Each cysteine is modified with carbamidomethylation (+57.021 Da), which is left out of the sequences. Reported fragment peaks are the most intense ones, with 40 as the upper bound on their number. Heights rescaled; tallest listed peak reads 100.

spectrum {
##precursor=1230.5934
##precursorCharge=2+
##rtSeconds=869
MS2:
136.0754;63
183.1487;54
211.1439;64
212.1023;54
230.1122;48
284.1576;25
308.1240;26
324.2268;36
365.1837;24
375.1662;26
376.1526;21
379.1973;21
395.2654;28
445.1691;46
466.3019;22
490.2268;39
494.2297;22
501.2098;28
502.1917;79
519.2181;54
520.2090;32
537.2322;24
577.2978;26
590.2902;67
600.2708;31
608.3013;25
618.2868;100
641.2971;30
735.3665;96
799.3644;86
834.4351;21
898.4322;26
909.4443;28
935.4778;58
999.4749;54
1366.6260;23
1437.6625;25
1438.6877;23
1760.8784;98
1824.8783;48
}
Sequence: QTYSGVPIIAANMDTVGTFEM[Oxidation]AK (prob. 0.90)
Modified residues: oxidation on M21
Theoretical neutral mass: 2459.1712 Da
Explained intensity: 76%
Order taken from the database: Q1-T2, Y3-G5, P7-D14, G17-T18, M21-K23
Fragment annotation:
136.0754	imm(Y)
183.1487	internal PI-CO
211.1439	internal PI
212.1023	b2-H2O
230.1122	b2
308.1240	internal YSG
324.2268	internal PII
365.1837	y3
375.1662	b3-H2O
376.1526	b3-NH3
395.2654	internal PIIA
466.3019	internal PIIAA
494.2297	y4
519.2181	b5-H2O
520.2090	b5-NH3
537.2322	b5
577.2978	y5-CH4SO
618.2868	b6-H2O
641.2971	y5
735.3665	y7-CH4SO
799.3644	y7
834.4351	y8-CH4SO
898.4322	y8
935.4778	y9-CH4SO
999.4749	y9
1366.6260	y13-CH4SO
1437.6625	y14-CH4SO
1760.8784	y17-CH4SO
1824.8783	y17

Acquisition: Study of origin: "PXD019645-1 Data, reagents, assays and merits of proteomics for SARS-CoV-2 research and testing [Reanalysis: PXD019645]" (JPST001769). Enzyme: trypsin. The instrument in this experiment was Orbitrap Fusion Lumos.